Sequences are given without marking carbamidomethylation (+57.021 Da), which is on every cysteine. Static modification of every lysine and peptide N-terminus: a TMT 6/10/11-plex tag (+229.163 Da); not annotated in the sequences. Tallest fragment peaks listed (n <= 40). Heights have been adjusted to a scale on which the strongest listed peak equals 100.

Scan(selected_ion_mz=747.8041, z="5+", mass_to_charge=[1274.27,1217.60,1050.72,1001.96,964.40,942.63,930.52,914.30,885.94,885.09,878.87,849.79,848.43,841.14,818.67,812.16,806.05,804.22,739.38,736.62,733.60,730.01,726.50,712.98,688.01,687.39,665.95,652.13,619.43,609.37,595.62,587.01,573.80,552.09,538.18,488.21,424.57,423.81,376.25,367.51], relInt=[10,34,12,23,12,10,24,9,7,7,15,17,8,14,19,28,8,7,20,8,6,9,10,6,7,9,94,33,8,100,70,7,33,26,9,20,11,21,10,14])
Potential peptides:
1. ETICTIDGKEYDSEFDAISQQLKK 99%
Modifications: only the fixed ones | Elemental formula: C153[13C]16H272N34[15N]4O53S | Calculated mass: 3733.9896 Da | Error: -1.5 ppm | Cleavages seen: 11 of 23 | Protein: Uncharacterized glycosyl hydrolase YBR056W (YBR056W, P38081) | Position in protein: 65-88 | Precursor neutral mass: 3733.984 Da | Order not shown by the fragments: E1-K9, E10-Y11, S13-E14, F15-D16
Fragment assignments:
376.25 y1
733.60 y2
423.81 y3(2+)
552.09 y5(2+)
595.62 y6(2+)
652.13 y7(2+)
687.39 y8(2+)
818.67 y10(2+)
739.38 b9(2+)
885.09 b11(2+)
942.63 b12(2+)
1050.72 b14(2+)
885.94 y17-H2O(3+)
367.51 y2(2+) or b4(2+)
930.52 y18(3+) or b6-NH3

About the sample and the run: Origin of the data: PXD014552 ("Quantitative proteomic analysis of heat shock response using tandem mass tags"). The sample was taken from Saccharomyces cerevisiae. Recorded for this sample: run type: fraction series; method: TMT 2-plex, multinotch SPS-MS3, Orbitrap Fusion; fraction: super-fraction 5. Low-resolution MS/MS; allow 0.5 m/z on fragment masses.